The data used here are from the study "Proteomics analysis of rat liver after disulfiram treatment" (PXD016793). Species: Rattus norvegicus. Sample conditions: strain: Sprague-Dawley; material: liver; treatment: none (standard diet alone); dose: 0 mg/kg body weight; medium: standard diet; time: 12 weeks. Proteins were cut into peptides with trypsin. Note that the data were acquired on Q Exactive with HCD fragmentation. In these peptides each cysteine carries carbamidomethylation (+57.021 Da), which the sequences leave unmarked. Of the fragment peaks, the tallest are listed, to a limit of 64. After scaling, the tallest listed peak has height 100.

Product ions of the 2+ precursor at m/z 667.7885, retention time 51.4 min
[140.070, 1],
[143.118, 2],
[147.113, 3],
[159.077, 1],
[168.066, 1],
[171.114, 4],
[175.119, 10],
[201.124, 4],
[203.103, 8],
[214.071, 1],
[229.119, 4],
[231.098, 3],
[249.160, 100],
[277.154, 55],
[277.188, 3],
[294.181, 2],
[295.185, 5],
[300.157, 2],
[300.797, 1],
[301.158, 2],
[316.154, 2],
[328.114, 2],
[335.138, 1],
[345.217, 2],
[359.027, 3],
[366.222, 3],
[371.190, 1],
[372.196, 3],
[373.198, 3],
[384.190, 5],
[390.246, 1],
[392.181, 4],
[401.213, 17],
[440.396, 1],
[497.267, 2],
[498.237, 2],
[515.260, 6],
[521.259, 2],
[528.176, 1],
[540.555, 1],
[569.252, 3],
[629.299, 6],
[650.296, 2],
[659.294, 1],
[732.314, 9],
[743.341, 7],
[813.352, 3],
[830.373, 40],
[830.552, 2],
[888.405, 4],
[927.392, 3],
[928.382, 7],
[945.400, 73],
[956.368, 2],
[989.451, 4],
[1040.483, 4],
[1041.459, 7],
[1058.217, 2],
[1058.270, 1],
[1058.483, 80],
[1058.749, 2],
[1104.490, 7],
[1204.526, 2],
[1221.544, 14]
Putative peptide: TEDTGVYYCAR
Posterior probability: 90%
PTMs: only the fixed ones; Molecular formula: C56H83N15O21S; Monoisotopic mass: 1333.5609 Da; Cleavages seen: 6 of 10; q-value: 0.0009; Source protein: Ig-like domain-containing protein (A0ABK0LDU0); Protein's organism: Rattus norvegicus; Precursor neutral mass: 1333.562 Da; Order not shown by the fragments: T1-E2, G5-V6, Y8-A10
Fragment ions: [(175.119, "y(1)"), (732.314, "y(5)"), (203.103, "a(2)"), (1104.490, "y(9)"), (888.405, "y(7)"), (989.451, "y(8)"), (231.098, "b(2)"), (569.252, "y(4)"), (328.114, "b(3)-H2O")]